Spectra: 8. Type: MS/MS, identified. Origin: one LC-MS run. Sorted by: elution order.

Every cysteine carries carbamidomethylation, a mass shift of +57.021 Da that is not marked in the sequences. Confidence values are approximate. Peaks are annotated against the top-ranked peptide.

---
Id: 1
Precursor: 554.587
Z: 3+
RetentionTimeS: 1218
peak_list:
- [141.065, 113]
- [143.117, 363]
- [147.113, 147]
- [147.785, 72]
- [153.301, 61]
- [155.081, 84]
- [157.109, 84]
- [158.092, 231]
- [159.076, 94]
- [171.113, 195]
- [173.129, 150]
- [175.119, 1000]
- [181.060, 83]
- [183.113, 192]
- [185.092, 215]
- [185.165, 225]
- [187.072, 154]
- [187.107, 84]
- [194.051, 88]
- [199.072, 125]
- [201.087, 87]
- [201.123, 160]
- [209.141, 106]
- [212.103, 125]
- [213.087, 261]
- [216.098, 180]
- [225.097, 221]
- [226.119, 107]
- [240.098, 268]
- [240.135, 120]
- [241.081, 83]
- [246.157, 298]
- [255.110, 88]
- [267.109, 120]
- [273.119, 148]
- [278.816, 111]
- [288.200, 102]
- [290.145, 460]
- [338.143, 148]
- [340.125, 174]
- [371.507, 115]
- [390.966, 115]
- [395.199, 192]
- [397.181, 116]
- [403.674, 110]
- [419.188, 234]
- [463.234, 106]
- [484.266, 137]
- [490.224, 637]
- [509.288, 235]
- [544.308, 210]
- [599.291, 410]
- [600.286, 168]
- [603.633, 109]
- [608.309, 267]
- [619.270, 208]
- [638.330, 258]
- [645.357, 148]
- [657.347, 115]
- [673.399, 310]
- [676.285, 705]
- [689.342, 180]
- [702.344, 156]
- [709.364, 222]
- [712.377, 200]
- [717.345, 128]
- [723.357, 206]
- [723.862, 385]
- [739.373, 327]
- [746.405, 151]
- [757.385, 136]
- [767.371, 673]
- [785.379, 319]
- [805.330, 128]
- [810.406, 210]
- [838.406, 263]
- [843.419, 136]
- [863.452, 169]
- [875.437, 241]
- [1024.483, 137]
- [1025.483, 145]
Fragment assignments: 175.119 (y1) | 290.145 (y2) | 419.188 (y3) | 490.224 (y4) | 619.270 (y5) | 676.285 (y6) | 805.330 (y7) | 785.379 (b6) | 157.109 (y1-H2O) | 158.092 (y1-NH3) | 273.119 (y2-NH3) | 240.098 (b2-H2O) | 241.081 (b2-NH3) | 509.288 (b4-H2O) | 638.330 (b5-H2O) | 767.371 (b6-H2O) | 838.406 (b7-H2O) | 757.385 (a6)
Peptide matches:
1. EQLREEAEGEAEDR as its M+1 isotope: 0.99
Molecular formula: C65H105N21O30 | Monoisotopic mass: 1659.7336 Da | Backbone bonds with an ion: 8 of 13 | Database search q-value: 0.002 | Protein: N-terminal acetyltransferase A complex catalytic subunit ard1 (MMYC01_201128, A0A175WDU4) | Precursor neutral mass: 1660.739 Da (M+1 peak)

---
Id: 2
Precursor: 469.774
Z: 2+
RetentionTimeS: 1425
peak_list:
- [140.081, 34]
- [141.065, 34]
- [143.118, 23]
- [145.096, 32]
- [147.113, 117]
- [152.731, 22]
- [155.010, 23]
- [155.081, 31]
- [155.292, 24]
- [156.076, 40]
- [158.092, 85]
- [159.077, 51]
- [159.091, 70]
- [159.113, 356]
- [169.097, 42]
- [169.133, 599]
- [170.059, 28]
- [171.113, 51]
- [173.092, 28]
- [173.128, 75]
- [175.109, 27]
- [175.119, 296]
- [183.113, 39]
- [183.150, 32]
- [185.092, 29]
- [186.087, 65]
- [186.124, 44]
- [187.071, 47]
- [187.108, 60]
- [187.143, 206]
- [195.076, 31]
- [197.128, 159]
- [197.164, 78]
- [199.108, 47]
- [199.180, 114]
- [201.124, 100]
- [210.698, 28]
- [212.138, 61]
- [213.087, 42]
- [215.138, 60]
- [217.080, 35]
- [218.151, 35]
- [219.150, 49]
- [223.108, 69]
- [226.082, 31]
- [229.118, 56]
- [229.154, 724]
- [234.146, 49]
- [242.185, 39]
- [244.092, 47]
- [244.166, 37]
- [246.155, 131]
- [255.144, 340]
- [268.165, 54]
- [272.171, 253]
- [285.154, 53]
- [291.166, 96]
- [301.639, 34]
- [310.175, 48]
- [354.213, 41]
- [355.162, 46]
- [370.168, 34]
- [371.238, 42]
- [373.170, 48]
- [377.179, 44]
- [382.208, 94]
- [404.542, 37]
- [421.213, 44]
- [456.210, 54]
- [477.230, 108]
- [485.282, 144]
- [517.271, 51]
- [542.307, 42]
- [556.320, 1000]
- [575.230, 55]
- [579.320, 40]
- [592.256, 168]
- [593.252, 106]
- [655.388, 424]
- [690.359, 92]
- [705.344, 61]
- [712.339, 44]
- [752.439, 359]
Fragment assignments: 175.119 (y1) | 272.171 (y2) | 371.238 (y3) | 485.282 (y4) | 556.320 (y5) | 655.388 (y6) | 752.439 (y7) | 187.108 (b2) | 158.092 (y1-NH3) | 255.144 (y2-NH3) | 354.213 (y3-NH3) | 169.097 (b2-H2O) | 159.113 (a2) | 268.165 (internal-PVA) | 285.154 (internal-VAN) | 382.208 (internal-PVAN)
Peptide matches:
1. SVPVANVPR: 0.99
Molecular formula: C41H71N13O12 | Monoisotopic mass: 937.5345 Da | Backbone bonds with an ion: 7 of 8 | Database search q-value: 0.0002 | Protein: Isopenicillin N synthase (MMYC01_200574, A0A175WGJ3) | Precursor neutral mass: 937.533 Da

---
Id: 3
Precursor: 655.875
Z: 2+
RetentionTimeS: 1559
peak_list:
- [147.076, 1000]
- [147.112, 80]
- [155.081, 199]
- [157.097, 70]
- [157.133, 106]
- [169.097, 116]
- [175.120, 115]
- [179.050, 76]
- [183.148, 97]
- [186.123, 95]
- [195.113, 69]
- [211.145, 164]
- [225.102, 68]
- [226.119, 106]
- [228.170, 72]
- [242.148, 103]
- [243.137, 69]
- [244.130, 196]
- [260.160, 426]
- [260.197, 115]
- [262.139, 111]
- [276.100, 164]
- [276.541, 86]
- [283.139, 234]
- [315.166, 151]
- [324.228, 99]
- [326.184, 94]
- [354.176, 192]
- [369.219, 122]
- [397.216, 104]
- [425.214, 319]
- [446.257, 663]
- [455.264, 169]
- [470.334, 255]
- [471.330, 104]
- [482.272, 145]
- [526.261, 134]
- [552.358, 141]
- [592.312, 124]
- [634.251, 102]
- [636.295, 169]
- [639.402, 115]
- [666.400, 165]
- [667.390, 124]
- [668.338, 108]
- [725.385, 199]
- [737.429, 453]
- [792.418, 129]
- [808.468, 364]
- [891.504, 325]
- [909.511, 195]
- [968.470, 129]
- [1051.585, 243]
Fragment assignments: 147.076 (y1) | 260.160 (y2) | 157.097 (b2) | 552.358 (b6) | 666.400 (b8) | 737.429 (b9) | 369.219 (b9++) | 808.468 (b10) | 909.511 (b11) | 455.264 (b11++) | 1051.585 (b13) | 242.148 (y2-H2O) | 243.137 (y2-NH3) | 891.504 (b11-H2O) | 446.257 (b11-H2O++) | 482.272 (b12-NH3++) | 228.170 (a3) | 169.097 (internal-PA) | 226.119 (internal-PAG) | 244.130 (internal-AAT) | 283.139 (internal-PAGG) | 315.166 (internal-AATA) | 354.176 (internal-PAGGA) | 425.214 (internal-PAGGAA)
Peptide matches:
1. VGVKPAGGAATAALQ: 0.99
Molecular formula: C57H99N17O18 | Monoisotopic mass: 1309.7354 Da | Backbone bonds with an ion: 8 of 14 | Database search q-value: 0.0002 | Protein: Microtubule integrity protein mal3 (MMYC01_207854, A0A175W071) | Precursor neutral mass: 1309.735 Da

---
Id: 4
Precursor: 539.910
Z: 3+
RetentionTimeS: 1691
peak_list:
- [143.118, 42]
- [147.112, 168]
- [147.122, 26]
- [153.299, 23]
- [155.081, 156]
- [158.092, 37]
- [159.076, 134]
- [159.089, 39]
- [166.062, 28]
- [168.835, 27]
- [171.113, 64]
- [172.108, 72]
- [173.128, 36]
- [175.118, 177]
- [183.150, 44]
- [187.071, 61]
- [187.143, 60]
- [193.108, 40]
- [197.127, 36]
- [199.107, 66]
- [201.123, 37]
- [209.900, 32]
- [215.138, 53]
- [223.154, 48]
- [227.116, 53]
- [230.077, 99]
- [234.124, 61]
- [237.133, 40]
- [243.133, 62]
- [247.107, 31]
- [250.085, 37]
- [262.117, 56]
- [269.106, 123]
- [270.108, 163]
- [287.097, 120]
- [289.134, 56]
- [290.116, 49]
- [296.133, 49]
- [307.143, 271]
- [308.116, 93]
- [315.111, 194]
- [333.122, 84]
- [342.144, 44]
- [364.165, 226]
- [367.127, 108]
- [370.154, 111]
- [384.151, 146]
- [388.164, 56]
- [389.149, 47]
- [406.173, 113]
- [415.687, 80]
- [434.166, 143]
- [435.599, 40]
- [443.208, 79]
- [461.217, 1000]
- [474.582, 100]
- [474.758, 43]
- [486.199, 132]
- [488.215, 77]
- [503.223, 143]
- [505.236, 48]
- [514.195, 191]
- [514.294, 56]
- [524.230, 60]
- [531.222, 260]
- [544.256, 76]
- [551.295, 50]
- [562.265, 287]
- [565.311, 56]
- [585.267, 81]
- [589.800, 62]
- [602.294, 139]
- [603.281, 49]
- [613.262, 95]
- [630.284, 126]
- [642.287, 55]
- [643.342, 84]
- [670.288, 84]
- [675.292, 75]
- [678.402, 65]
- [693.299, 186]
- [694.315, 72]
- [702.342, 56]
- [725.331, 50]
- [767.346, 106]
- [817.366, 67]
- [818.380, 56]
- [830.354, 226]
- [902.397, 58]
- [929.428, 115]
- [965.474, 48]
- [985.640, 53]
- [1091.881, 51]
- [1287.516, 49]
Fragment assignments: 147.112 (y1) | 307.143 (y2) | 364.165 (y3) | 461.217 (y4) | 562.265 (y5) | 693.299 (y6) | 830.354 (y7) | 415.687 (y7++) | 929.428 (y8) | 159.076 (b2) | 289.134 (y2-H2O) | 290.116 (y2-NH3) | 443.208 (y4-H2O) | 544.256 (y5-H2O) | 675.292 (y6-H2O) | 270.108 (internal-PGD) | 287.097 (internal-GDN) | 315.111 (internal-PGC) | 370.154 (internal-HMT) | 384.151 (internal-PGDN) | 434.166 (internal-GDNF) | 531.222 (internal-PGDNF) | 630.284 (internal-PGDNFV)
Peptide matches:
1. SAPGDNFVHMTPGCK: 0.99
Molecular formula: C68H104N20O22S2 | Monoisotopic mass: 1616.7075 Da | Backbone bonds with an ion: 9 of 14 | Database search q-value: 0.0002 | Protein: Orotidine 5'-phosphate decarboxylase (MMYC01_201197, A0A175VS03) | Precursor neutral mass: 1616.708 Da

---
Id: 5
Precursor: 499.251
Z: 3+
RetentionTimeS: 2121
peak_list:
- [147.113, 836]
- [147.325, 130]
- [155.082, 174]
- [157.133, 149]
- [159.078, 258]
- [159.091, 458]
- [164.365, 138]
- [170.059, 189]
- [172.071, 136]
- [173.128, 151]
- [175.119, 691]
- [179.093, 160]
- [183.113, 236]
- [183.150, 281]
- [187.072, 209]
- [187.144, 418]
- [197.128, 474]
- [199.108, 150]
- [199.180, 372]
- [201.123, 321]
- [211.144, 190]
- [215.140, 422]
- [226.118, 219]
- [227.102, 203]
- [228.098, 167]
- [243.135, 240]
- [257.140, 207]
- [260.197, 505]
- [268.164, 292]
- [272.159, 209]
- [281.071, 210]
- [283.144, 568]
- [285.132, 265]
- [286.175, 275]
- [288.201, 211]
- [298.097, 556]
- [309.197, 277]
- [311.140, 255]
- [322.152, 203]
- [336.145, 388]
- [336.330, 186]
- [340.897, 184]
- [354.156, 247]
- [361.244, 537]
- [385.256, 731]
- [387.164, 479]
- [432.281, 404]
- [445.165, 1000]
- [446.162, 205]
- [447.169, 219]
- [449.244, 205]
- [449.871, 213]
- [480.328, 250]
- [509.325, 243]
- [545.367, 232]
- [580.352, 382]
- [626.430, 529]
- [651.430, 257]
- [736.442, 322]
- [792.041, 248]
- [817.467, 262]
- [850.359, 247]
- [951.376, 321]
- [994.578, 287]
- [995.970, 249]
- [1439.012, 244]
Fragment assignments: 147.113 (y1) | 260.197 (y2) | 361.244 (y3) | 432.281 (y4) | 545.367 (y5) | 445.165 (b3) | 951.376 (b8) | 268.164 (internal-LAT-H2O) | 286.175 (internal-LAT)
Peptide matches:
1. FCHFSTGNLATLK: 0.99
Molecular formula: C67H102N18O19S | Monoisotopic mass: 1494.7289 Da | Backbone bonds with an ion: 6 of 12 | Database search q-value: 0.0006 | Precursor neutral mass: 1494.731 Da

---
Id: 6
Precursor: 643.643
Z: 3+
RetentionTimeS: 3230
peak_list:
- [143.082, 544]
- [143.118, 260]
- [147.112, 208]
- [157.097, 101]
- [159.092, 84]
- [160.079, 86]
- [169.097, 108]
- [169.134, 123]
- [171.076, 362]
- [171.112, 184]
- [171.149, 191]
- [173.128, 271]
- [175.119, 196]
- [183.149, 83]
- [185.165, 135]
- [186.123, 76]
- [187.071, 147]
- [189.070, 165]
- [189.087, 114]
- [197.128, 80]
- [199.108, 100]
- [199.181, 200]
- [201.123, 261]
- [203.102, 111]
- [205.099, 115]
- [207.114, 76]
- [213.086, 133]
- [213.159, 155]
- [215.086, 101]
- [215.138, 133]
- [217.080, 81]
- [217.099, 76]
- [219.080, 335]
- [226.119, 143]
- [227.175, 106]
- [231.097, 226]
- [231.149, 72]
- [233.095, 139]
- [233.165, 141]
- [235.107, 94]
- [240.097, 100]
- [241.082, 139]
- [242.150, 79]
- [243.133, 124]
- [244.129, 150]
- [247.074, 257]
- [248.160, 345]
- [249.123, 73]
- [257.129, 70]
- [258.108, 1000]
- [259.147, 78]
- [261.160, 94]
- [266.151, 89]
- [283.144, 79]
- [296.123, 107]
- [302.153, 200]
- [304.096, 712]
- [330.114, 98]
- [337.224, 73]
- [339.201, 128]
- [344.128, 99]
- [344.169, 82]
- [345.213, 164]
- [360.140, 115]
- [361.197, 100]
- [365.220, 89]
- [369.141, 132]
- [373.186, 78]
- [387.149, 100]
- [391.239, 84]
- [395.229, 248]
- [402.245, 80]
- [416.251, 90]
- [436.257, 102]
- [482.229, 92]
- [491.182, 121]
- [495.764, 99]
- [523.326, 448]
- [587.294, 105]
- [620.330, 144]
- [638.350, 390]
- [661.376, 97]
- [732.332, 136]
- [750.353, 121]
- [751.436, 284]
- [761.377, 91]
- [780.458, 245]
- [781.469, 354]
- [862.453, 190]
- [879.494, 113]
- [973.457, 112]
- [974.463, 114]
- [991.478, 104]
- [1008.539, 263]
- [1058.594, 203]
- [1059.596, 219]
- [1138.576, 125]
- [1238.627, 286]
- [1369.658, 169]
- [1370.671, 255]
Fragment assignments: 147.112 (y1) | 248.160 (y2) | 395.229 (y3) | 523.326 (y4) | 638.350 (y5) | 751.436 (y6) | 879.494 (y7) | 1008.539 (y8) | 1238.627 (y10) | 1369.658 (y11) | 143.082 (b2) | 258.108 (b3) | 495.764 (y8-H2O++) | 761.377 (y13-H2O++) | 240.097 (b3-H2O) | 302.153 (internal-MGL) | 304.096 (internal-DMG) | 360.140 (internal-TEE) | 369.141 (internal-EEQ-H2O) | 387.149 (internal-EEQ) | 491.182 (internal-MTEE) | 1370.671 (y11 isotope)
Peptide matches:
1. AADMGLMTEEQIDKFTK as its M+1 isotope: 0.99
Molecular formula: C82H134N20O29S2 | Monoisotopic mass: 1926.9067 Da | Backbone bonds with an ion: 12 of 16 | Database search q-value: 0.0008 | Protein: Small ribosomal subunit protein uS5m (MMYC01_200946, A0A175WEG1) | Precursor neutral mass: 1927.907 Da (M+1 peak)

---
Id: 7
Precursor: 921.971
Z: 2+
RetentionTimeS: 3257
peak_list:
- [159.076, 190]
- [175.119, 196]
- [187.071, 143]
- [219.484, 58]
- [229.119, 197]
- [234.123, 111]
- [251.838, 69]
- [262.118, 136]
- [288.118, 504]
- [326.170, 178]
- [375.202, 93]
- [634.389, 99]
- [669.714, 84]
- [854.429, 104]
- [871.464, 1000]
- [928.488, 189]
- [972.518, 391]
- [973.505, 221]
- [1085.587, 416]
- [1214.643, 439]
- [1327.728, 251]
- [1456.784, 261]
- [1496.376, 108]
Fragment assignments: 175.119 (y1) | 375.202 (y3) | 871.464 (y8) | 972.518 (y9) | 1085.587 (y10) | 1214.643 (y11) | 1327.728 (y12) | 1456.784 (y13) | 159.076 (b2) | 288.118 (b3) | 854.429 (y8-NH3) | 187.071 (internal-GE) | 229.119 (internal-EV)
Peptide matches:
1. TGEVELELTPQGTLAER: 0.99
Molecular formula: C78H131N21O30 | Monoisotopic mass: 1841.9371 Da | Backbone bonds with an ion: 10 of 16 | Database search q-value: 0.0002 | Protein: Succinyl-CoA:3-ketoacid-coenzyme A transferase (MMYC01_201339, A0A175WF01) | Precursor neutral mass: 1841.927 Da

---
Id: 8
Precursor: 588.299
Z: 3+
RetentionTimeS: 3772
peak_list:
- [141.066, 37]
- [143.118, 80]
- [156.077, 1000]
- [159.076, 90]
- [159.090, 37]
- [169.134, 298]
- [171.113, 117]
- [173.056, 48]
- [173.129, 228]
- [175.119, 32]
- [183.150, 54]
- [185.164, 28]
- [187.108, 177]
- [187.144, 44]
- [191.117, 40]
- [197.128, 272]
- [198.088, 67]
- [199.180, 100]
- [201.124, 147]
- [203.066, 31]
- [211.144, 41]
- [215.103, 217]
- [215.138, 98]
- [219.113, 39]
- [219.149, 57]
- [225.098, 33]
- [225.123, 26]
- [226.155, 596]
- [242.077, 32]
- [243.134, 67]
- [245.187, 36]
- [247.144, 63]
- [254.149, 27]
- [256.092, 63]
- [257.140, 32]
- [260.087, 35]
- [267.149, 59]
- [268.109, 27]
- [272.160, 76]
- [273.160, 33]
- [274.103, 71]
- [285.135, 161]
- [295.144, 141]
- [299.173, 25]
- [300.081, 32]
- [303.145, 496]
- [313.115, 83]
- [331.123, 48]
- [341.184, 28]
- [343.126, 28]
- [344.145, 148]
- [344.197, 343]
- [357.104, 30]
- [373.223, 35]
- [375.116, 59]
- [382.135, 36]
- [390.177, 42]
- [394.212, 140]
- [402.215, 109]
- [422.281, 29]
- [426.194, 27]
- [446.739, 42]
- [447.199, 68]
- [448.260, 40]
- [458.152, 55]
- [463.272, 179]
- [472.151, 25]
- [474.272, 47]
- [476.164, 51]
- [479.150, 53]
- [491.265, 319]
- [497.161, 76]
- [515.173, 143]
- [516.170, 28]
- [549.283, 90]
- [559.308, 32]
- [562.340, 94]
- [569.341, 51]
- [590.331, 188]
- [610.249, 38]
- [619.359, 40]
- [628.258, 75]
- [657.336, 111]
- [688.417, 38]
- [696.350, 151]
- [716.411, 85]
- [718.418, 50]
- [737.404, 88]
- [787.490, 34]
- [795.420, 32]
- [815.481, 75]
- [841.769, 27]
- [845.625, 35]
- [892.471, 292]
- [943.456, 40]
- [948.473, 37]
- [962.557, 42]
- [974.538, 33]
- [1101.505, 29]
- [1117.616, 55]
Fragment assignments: 156.077 (y1) | 303.145 (y2) | 402.215 (y3) | 549.283 (y4) | 696.350 (y5) | 795.420 (y6) | 892.471 (y7) | 446.739 (y7++) | 1117.616 (y9) | 559.308 (y9++) | 171.113 (b2) | 272.160 (b3) | 285.135 (y2-H2O) | 254.149 (b3-H2O) | 426.194 (b5-H2O) | 628.258 (b7-H2O) | 143.118 (a2) | 242.077 (internal-GDS-H2O) | 256.092 (internal-TGD-H2O) | 260.087 (internal-GDS) | 274.103 (internal-TGD) | 331.123 (internal-GTGD) | 341.184 (internal-DPK) | 344.197 (internal-PVF) | 375.116 (internal-GDSD) | 394.212 (internal-VFF) | 491.265 (internal-PVFF) | 569.341 (internal-PKPVF) | 590.331 (internal-PVFFV) | 716.411 (internal-PKPVFF) | 737.404 (internal-PVFFVF)
Peptide matches:
1. LGTGDSDPKPVFFVFH: 0.99
Molecular formula: C84H119N19O23 | Monoisotopic mass: 1761.8726 Da | Backbone bonds with an ion: 10 of 15 | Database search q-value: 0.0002 | Protein: Fructose-bisphosphate aldolase (MMYC01_201349, G0Z837) | Precursor neutral mass: 1761.875 Da

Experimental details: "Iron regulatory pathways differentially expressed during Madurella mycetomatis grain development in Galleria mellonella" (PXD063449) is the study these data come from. This one is from Madurella mycetomatis. Mycelia grown 7 days in iron-deplete medium, ground in liquid nitrogen, SDS lysis, FASP tryptic digest; 250 ng peptides on Dionex RSLCnano with Q Exactive, 2 h 13 min gradient, Top15 DDA; Proteome Discoverer search. Peptides were produced with trypsin as the protease. Recorded with HCD fragmentation (instrument: Q Exactive).